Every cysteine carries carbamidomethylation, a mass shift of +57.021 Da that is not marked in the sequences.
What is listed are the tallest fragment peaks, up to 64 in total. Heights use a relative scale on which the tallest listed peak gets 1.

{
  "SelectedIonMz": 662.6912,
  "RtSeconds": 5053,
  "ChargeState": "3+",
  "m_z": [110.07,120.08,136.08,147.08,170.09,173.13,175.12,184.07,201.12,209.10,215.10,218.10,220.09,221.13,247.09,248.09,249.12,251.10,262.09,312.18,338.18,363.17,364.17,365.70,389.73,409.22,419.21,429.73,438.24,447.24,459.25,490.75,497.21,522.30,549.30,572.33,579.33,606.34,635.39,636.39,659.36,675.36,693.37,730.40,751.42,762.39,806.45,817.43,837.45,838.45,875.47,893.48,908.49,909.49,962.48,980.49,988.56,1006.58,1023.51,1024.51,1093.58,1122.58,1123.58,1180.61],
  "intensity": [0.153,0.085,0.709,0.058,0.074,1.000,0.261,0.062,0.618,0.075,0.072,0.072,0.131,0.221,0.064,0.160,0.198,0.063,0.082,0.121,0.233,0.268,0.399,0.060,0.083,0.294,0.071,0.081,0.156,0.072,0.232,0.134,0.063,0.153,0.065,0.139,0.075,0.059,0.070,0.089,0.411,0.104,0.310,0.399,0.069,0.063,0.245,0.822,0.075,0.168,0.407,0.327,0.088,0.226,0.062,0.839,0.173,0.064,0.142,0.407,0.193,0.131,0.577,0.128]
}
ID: TVHALGNLSIYSASIFHR [99%]
Modifications: none | Chemical formula: C90H140N26O25 | Bond coverage: 16 of 17 | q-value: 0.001
Assignments:
ion	m/z
imm. H	110.07
imm. F	120.08
imm. Y	136.08
a2	173.13
y1	175.12
b2	201.12
int(HA)	209.10
int(YS)	251.10
y2	312.18
b3	338.18
y6++	365.70
b4	409.22
b9-H2O++	438.24
b9++	447.24
y3	459.25
y8++	490.75
b5	522.30
y4	572.33
b6	579.33
y5	659.36
b7-H2O	675.36
b7	693.37
y6	730.40
b8	806.45
y7	817.43
b9-H2O	875.47
b9	893.48
y8-H2O	962.48
y8	980.49
b10-H2O	988.56
y9	1093.58
y10	1180.61

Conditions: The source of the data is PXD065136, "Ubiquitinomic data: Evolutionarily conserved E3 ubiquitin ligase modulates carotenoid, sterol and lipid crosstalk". The sample was taken from Phaffia rhodozyma. Sample conditions: strain: CBS 6938; genotype: wild type; material: cells; time: 12 h culture; extract: K-ε-GG ubiquitin remnant peptide enrichment. Protease: trypsin. The peptide ions were fragmented by HCD; the mass spectrometer was Q Exactive HF-X.